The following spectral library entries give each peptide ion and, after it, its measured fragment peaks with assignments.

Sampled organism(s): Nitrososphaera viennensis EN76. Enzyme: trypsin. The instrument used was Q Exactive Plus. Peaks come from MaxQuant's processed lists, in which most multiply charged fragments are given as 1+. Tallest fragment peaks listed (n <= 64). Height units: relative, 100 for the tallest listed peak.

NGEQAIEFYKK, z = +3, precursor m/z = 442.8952
BEGIN PEAKS
239.095[100]
129.103[99] y1-H2O+
714.380[52] y5+
147.112[48] y1+
102.055[48] E immonium
120.081[42] F immonium
1009.537[38] y8-NH3+
221.084[37]
101.071[23] Q immonium
438.270[18] y3+
167.055[17]
292.167[17]
157.134[17]
299.062[16]
169.134[16]
348.691[16] y5-H2O++
136.076[16] Y immonium
585.337[15] y4+
275.206[15] y2+
172.071[13] b2+
187.072[13]
197.128[12]
267.061[11]
155.045[9] b2-NH3+
688.330[9]
618.053[9]
355.070[9]
185.129[8]
144.421[8]
97.016[8]
276.387[8]
550.102[8]
405.864[7]
135.225[6]
END PEAKS
ID confidence: 99%